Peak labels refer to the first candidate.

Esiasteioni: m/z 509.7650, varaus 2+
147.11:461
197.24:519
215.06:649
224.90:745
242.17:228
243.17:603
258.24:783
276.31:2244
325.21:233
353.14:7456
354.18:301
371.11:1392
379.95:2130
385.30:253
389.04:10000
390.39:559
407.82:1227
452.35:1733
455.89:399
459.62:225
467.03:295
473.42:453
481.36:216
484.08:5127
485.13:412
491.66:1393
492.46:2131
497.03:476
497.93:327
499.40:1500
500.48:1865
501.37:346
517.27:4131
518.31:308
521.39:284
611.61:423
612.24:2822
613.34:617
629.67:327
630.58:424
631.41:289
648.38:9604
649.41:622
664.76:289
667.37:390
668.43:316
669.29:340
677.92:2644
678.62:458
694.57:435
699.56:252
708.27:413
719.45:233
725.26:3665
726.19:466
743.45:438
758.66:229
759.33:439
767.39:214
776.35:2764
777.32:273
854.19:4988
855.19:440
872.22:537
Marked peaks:
* 147.11 = y1 +K
* 276.31 = y2 +E
* 517.27 = y4 +QL
* 648.38 = y5 +M
* 776.35 = y6 +Q
* 243.17 = b2 +EI
* 371.11 = b3 +Q
* 743.45 = b6 +MQL
* 499.40 = y4-18
* 759.33 = y6-17
* 379.95 = y6-18^2
* 353.14 = b3-18
* 484.08 = b4-18
* 612.24 = b5-18
* 725.26 = b6-18
* 215.06 = a2
* 389.04 = y3 or y6^2
* 518.31 = y4 iso1
* 649.41 = y5 iso1
* 777.32 = y6 iso1
Potential peptides:
1. EIQMQLEK	99%
Elemental formula: C43H75N11O15S; Precursor error: -1.0 ppm; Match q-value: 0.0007

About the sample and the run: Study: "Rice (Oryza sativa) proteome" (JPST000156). The analysed material came from Oryza sativa. Sample details: material: undifferentiated cultured cells; extract: tryptic digest. enzyme=trypsin. Tandem mass spectra were obtained on LTQ Orbitrap. Expect fragment mass errors of up to 0.5 m/z.